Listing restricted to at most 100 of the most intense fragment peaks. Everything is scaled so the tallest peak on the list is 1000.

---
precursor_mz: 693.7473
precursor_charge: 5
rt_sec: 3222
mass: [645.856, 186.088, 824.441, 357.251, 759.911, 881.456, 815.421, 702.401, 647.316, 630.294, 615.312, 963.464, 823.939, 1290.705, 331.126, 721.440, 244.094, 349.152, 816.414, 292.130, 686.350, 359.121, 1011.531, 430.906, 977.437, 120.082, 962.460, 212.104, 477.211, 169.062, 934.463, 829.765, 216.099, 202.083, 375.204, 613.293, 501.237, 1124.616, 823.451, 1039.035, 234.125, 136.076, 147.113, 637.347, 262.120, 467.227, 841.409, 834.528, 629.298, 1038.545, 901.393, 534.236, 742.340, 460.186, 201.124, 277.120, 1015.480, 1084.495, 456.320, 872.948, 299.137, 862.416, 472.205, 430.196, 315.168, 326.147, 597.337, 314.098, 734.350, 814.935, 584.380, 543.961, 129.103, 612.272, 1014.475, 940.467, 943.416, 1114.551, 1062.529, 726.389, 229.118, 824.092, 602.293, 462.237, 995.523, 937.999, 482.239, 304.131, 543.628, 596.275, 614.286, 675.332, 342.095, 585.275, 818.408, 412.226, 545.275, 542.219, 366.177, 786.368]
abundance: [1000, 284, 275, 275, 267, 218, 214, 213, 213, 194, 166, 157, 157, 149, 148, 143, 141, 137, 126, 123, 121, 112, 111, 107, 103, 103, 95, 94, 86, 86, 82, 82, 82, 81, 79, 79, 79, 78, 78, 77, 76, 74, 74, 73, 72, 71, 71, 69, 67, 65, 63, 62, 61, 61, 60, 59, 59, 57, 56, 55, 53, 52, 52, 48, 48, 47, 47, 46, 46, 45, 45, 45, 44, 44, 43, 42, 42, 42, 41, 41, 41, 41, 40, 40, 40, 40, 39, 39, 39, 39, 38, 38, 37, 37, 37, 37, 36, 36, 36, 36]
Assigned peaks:
129.103  y1-H2O
136.076  imm Y
147.113  y1
169.062  b2-NH3
186.088  b2
201.124  int. LS
202.083  int. NS
212.104  int. PN
216.099  int. SQ
229.118  int. LD
244.094  int. QD
292.130  int. QY
299.137  int. PNS
315.168  int. NSL
326.147  int. PNN
331.126  int. SQD
349.152  b3
357.251  y3
359.121  int. DQD
430.196  int. SNLD
430.906  y11+++
456.320  y4
460.186  b4-NH3
462.237  int. YQGL
472.205  int. LDQD
477.211  b4
534.236  b5
584.380  y5
613.293  int. PNSLSN
630.294  b6-NH3
637.347  y11-NH3++
645.856  y11++
647.316  b6
702.401  y12++
721.440  y6
734.350  b7
759.911  y13++
814.935  y14-H2O++
815.421  y14-NH3++
823.939  y14++
824.441  y14++ isotope
829.765  y22+++
834.528  y7
862.416  b8
872.948  y15-NH3++
881.456  y15++
937.999  y16++
977.437  b9
1038.545  y18++
1290.705  y11
Call: GQYQGLSQDPNSLSNLDQDLPNNMIHQVPIK as its M+1 isotope, 85%
Elemental formula: C148H235N43O51S; Calculated mass: 3462.6838 Da; Intensity explained: 67%; Source protein: UDP-glucose:glycoprotein glucosyltransferase 1 (UGGT1, Q9NYU2); Position in protein: 1436-1466; Precursor neutral mass: 3463.700 Da (M+1 peak); Residues whose order the peaks leave open: G1-Q2, P10-L13, S14-N15, P21-M24, P29-I30

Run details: Taxon: Homo sapiens. Protein digestion was performed with trypsin. Fragmentation = HCD.